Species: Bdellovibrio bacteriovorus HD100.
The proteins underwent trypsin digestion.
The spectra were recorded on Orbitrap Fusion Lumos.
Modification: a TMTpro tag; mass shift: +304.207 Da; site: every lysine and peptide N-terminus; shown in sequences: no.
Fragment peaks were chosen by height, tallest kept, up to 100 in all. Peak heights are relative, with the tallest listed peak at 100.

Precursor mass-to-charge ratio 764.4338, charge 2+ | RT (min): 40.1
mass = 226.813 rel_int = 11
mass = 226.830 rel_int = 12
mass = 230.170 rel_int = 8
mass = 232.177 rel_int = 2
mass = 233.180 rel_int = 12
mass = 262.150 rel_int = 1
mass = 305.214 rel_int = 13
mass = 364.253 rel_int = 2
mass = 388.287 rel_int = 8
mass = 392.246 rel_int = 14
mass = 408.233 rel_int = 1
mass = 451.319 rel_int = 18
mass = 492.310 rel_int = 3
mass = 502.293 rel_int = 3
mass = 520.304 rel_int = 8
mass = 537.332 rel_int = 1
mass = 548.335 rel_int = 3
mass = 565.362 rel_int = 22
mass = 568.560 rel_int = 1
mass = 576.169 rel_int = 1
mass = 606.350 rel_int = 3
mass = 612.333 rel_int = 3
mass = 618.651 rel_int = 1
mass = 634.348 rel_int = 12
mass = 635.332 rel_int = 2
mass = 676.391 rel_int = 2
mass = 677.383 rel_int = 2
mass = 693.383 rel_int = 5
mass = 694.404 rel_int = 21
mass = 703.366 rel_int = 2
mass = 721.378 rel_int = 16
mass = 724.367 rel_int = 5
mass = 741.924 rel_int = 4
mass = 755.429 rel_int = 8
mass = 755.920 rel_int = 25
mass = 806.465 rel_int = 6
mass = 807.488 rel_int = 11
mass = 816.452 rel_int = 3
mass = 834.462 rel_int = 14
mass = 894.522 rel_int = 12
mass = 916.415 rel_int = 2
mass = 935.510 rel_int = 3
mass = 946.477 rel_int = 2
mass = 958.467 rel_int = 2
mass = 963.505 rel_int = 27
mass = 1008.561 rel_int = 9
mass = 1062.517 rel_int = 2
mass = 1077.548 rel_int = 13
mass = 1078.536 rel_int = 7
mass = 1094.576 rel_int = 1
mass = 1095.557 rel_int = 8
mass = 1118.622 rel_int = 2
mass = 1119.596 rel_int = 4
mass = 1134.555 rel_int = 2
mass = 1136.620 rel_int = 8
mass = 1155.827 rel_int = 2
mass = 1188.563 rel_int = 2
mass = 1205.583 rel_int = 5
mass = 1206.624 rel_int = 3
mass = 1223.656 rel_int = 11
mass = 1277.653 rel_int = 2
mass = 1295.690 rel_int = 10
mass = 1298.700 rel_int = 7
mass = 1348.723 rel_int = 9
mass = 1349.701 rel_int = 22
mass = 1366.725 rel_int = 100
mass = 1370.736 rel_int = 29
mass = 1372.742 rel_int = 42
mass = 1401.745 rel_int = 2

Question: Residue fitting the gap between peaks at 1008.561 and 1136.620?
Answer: A difference of 128.059 is observed; it matches glutamine (Q), residue mass 128.059.

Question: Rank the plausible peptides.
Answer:
1. SQNSLENK (0.99)

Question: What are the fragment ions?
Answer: 305.21: cleaved tag; 364.25: a1; 392.25: b1; 451.32: y1; 492.31: a2; 502.29: b2-18; 520.30: b2; 548.34: y2-17; 565.36: y2; 606.35: a3; 634.35: b3; 676.39: y3-18; 677.38: y3-17; 693.38: a4; 694.40: y3; 703.37: b4-18; 721.38: b4; 755.43: prec-18^2; 755.92: prec-17^2; 806.47: a5; 807.49: y4; 816.45: b5-18; 834.46: b5; 894.52: y5; 935.51: a6; 946.48: b6-17; 963.51: b6; 1008.56: y6; 1077.55: b7; 1119.60: y7-17; 1136.62: y7

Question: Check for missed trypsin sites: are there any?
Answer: None were missed.

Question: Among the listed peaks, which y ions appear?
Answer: y1, y2, y3, y4, y5, y6 and y7.